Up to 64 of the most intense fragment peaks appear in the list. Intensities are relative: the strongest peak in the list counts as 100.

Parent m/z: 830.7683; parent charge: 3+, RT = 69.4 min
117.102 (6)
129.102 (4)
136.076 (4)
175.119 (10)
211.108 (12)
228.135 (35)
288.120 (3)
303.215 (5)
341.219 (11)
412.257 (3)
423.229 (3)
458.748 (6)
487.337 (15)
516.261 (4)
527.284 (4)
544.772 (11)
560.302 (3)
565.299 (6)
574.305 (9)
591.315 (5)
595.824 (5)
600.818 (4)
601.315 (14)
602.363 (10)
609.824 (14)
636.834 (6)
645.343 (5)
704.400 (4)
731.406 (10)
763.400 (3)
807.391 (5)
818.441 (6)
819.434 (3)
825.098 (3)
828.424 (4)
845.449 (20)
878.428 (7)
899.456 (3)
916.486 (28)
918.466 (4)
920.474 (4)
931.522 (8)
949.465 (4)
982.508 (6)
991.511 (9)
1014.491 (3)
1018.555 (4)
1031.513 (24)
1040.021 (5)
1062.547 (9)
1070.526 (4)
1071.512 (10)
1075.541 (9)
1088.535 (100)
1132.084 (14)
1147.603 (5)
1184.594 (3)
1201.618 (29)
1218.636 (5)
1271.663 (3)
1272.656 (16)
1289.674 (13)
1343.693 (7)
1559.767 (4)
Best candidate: VQLADKYLSEAALGDANEDAIKR
Match probability: 0.99
Calculated monoisotopic mass: 2489.2762 Da | Mass error: +2.8 ppm | Intensity explained: 89% | Bond coverage: 20 of 22 | Neutral mass: 2489.283 Da
Peak annotations: y1+ (175.119), y2+ (303.215), y4+ (487.337), y5+ (602.363), y6+ (731.406), y7+ (845.449), y7++ (423.229), y8+ (916.486), y8++ (458.748), y9+ (1031.513), y9++ (516.261), y10+ (1088.535), y10++ (544.772), y11+ (1201.618), y11++ (601.315), y12+ (1272.656), y12++ (636.834), y13+ (1343.693), y15+ (1559.767), y17++ (918.466), y18++ (982.508), y19++ (1040.021), y20++ (1075.541), y21++ (1132.084), b2+ (228.135), b3+ (341.219), b4+ (412.257), b5+ (527.284), b7+ (818.441), b8+ (931.522), b9+ (1018.555), b10+ (1147.603), b10++ (574.305), b11+ (1218.636), b11++ (609.824), b12+ (1289.674), b12++ (645.343), y7-NH3+ (828.424), y8-NH3+ (899.456), y9-NH3+ (1014.491), y10-H2O+ (1070.526), y10-NH3+ (1071.512), y11-NH3+ (1184.594), b2-NH3+ (211.108), b10-H2O++ (565.299), b11-H2O++ (600.818), b12-H2O+ (1271.663), precursor-NH3+++ (825.098), internal SEA (288.120), imm. Y (136.076)

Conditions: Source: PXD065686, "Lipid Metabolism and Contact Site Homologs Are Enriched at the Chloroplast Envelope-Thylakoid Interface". Sample from Lathyrus oleraceus. Peptides were produced with trypsin as the protease. Source instrument: Orbitrap Eclipse.